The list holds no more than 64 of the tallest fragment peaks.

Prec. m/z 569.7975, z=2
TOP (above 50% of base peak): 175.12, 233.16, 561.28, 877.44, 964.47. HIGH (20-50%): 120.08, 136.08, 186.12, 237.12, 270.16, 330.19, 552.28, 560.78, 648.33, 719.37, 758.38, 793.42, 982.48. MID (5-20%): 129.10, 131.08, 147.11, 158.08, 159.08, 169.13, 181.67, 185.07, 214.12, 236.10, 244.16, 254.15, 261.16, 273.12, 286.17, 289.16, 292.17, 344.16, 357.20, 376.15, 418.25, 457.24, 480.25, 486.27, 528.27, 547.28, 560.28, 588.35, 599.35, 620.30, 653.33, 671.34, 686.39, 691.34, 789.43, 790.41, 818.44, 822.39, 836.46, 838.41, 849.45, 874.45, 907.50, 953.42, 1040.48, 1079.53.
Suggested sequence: RSLELSYDR - 0.99
Mods: none
Elemental formula: C48H79N15O17
Monoisotopic mass: 1137.5778 Da
Share of listed intensity explained: 36%
Bonds covered: 6 of 8
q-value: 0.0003
Protein's organism: Mycobacterium tuberculosis
Measured neutral mass: 1137.580 Da
Order not fixed by the main ion series: S2-E4
Labelled peaks: {"y7-H2O+": 877.44, "precursor-NH3++": 561.28, "y1+": 175.12, "b8+": 964.47, "precursor-H2O++": 560.78, "y8+": 982.48, "imm(Y)": 136.08, "b4+": 486.27, "b6+": 686.39, "y5+": 653.33, "b5+": 599.35, "y2-NH3+": 273.12, "b7+": 849.45}

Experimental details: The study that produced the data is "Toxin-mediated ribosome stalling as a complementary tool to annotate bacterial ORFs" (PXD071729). The biological material was derived from Mycobacterium tuberculosis H37Rv. Digestion was done with trypsin. Spectra from Orbitrap Eclipse.